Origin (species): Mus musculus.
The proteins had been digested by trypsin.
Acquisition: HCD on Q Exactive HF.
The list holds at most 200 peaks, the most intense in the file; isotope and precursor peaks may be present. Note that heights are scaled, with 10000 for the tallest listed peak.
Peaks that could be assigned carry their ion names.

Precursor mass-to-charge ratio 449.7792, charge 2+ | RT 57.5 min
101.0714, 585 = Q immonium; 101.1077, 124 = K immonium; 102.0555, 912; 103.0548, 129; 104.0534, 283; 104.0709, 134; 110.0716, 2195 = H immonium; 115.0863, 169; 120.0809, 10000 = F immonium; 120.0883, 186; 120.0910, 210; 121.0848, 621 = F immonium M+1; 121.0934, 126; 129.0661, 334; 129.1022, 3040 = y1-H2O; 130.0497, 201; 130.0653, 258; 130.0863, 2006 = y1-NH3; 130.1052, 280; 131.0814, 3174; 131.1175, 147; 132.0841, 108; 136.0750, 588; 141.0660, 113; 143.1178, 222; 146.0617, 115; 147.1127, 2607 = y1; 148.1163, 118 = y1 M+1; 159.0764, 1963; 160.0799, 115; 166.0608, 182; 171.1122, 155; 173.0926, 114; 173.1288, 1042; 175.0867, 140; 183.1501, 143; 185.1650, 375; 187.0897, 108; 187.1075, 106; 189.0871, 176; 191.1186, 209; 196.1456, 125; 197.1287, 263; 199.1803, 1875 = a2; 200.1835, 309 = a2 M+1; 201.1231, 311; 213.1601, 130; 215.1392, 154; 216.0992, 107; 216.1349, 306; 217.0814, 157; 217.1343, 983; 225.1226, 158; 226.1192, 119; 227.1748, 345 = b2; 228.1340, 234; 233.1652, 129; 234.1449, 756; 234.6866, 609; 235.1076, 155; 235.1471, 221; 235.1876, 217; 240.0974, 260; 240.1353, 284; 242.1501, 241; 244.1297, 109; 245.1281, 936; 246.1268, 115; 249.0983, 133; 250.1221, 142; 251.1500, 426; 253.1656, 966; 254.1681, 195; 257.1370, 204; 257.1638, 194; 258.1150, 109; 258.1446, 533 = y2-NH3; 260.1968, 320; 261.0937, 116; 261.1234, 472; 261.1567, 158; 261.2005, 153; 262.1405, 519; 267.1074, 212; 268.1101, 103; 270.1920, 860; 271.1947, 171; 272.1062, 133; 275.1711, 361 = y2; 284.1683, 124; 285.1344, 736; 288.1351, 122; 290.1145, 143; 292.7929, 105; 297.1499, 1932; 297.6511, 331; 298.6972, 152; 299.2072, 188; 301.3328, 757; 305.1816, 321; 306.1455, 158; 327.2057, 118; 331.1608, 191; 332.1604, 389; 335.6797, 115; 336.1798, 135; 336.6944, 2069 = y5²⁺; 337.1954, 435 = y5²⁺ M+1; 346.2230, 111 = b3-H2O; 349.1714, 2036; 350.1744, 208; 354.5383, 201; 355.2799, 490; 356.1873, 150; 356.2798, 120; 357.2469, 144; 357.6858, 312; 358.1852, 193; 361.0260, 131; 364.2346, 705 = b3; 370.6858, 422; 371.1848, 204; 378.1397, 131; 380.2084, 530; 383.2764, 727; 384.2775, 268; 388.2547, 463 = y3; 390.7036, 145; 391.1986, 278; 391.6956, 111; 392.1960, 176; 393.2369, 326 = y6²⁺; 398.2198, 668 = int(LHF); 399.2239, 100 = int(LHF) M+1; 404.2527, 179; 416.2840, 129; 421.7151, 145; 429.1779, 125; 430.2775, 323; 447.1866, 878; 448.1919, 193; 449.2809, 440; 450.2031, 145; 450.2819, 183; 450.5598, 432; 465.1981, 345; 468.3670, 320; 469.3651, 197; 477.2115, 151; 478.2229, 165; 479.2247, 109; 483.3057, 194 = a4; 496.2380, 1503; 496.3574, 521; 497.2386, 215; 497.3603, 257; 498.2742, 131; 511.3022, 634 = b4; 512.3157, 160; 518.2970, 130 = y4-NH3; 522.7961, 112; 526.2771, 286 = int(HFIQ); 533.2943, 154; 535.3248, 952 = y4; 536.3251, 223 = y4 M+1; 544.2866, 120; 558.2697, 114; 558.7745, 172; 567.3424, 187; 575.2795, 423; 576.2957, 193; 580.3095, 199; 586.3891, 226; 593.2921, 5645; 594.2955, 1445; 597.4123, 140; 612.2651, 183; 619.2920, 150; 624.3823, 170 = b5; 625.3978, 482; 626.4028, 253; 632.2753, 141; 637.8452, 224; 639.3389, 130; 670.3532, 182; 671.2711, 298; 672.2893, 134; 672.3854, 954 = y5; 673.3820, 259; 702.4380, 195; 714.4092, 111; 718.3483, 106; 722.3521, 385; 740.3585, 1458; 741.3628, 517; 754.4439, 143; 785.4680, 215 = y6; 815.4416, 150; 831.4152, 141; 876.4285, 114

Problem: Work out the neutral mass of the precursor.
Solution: Neutral mass: 897.544 Da; formula: (m/z − 1.00728) × 2.

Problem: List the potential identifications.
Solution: LLHFIQK
ID confidence: 90%
Other contenders: LIHFLQK (prob. 10%)

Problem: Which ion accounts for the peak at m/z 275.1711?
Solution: The ion observed at m/z 275.1711 is y2. It represents the last 2 residues (QK), charge 1+.

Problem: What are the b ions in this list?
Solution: b2, b3, b4 and b5.

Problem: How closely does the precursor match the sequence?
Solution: Referenced to the computed m/z of 449.7791, the error is +0.2 ppm.

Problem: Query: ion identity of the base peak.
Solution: That peak, m/z 120.0809, is F immonium: the immonium ion of phenylalanine.